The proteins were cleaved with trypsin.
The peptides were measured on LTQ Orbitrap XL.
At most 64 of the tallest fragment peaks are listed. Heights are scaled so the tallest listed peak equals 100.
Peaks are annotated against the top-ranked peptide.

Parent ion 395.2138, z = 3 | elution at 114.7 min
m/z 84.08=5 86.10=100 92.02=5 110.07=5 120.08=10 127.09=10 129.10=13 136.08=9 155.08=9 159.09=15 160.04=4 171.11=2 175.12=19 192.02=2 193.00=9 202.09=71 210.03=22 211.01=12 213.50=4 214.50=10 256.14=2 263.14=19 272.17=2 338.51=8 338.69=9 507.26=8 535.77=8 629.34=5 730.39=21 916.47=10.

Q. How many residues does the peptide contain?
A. 9 residues in total.

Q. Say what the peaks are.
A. 175.12: y1; 629.34: y4; 730.39: y5; 916.47: y6; 507.26: y7^2+; 338.51: y7^3+; 535.77: y8^2+; 171.11: b2; 127.09: int GP-CO; 155.08: int GP; 84.08: imm K-NH3; 86.10: imm L/I; 136.08: imm Y; 159.09: imm W

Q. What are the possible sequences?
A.
* IGPWTYYKR - 99%